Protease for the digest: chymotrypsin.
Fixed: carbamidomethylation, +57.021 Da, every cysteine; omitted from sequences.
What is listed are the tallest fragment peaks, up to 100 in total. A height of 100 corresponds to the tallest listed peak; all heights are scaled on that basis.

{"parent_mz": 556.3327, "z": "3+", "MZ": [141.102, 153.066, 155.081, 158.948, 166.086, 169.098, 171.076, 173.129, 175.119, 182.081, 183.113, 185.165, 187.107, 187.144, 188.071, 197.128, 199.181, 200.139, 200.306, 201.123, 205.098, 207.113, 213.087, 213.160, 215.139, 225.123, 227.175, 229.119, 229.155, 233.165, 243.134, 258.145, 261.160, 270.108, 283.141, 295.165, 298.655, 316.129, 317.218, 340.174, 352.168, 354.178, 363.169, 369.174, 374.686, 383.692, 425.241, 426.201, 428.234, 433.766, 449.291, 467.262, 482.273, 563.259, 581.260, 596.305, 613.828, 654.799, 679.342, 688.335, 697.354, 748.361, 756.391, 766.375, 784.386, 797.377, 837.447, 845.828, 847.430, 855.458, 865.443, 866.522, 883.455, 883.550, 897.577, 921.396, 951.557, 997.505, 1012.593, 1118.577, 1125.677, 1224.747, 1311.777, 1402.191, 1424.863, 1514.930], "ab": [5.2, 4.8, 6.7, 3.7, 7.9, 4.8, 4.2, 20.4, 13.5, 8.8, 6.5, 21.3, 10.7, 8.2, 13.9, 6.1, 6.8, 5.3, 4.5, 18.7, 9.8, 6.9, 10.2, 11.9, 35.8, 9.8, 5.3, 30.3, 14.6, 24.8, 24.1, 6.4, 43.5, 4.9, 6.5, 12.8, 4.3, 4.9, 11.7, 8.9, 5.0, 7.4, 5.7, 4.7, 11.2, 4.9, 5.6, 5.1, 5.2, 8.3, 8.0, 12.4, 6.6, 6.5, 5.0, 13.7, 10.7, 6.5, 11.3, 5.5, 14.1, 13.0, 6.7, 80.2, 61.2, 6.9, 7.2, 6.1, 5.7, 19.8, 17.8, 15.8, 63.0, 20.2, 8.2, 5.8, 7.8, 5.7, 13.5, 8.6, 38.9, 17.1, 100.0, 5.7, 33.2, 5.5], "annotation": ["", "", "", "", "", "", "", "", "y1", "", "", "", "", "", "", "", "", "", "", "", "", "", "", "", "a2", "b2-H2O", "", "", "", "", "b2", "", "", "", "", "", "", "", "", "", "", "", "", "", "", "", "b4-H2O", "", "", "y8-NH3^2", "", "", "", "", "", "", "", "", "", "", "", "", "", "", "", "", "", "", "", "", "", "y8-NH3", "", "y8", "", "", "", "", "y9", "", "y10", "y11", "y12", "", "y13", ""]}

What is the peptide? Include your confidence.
{"ELISVLEPSRVVAVR": 0.99}

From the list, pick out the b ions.
b2.

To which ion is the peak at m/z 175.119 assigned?
The peak at m/z 175.119 is the ion y1, which here means the last residue (R), charge 1+.